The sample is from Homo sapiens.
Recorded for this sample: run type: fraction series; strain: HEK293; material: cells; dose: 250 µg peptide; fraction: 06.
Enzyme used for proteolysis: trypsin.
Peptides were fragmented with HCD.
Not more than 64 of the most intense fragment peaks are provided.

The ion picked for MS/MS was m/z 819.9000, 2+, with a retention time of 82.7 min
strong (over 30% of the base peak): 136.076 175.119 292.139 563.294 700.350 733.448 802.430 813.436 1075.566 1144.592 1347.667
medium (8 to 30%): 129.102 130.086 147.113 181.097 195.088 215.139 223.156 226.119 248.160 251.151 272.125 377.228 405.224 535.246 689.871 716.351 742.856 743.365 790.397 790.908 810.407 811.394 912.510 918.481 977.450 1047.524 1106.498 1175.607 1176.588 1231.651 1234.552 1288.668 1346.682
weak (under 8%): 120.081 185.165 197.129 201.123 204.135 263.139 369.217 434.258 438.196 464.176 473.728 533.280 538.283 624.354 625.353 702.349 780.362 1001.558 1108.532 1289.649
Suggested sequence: YQDGVYVLHPQYR at M+1, 80% or YQ[Deamidated]DGVYVLHPQYR, 5%
The 1 Da shift has two readings: isotope or deamidation.
Source protein: Protein SERAC1 (SERAC1, Q96JX3)
Protein positions: 375-387
What each peak is, taking the likeliest candidate:
m/z 136.076: Y immonium
m/z 175.119: y1
m/z 272.125: internal-DGV
m/z 464.176: b4
m/z 538.283: y8^2+
m/z 563.294: y4
m/z 700.350: y5
m/z 810.407: parent-H2O^2+
m/z 813.436: y6
m/z 912.510: y7
m/z 1075.566: y8
m/z 1231.651: y10
m/z 1346.682: y11